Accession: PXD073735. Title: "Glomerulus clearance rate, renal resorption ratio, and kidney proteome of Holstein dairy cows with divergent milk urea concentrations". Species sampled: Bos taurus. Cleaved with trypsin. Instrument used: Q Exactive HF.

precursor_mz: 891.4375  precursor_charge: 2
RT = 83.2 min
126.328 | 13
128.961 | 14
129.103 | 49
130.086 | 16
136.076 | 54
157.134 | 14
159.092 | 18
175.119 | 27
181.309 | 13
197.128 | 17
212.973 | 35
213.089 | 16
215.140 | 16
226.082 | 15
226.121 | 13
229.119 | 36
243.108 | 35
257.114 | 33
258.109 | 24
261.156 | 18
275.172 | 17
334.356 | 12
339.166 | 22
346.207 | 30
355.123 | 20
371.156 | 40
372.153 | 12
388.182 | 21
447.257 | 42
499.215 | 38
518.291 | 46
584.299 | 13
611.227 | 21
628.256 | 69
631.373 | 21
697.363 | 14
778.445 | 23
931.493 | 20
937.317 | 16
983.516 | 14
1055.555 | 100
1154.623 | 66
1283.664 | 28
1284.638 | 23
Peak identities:
129.103 → y1-H2O
130.086 → y1-NH3
136.076 → imm Y
229.119 → a2
243.108 → NQ internal
257.114 → b2
258.109 → QE internal
275.172 → y3
346.207 → y4
371.156 → b3
372.153 → NQE internal
447.257 → y5
499.215 → b4
518.291 → y6
611.227 → b5-NH3
628.256 → b5
631.373 → y7
697.363 → y13-H2O++
778.445 → y8
1055.555 → y10
1154.623 → y11
1283.664 → y12
Likeliest peptide: [Formyl]-DINQEVYNFLATAGAK (85%)
PTMs: formylation on the N-terminus | Molecular formula: C79H120N20O27 | Precursor error: -1.5 ppm | Intensity explained: 68% | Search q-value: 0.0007 | Organism: Bos taurus | Precursor neutral mass: 1780.860 Da | Residues the ladder does not order: D1-I2, Y7-N8, G14-K16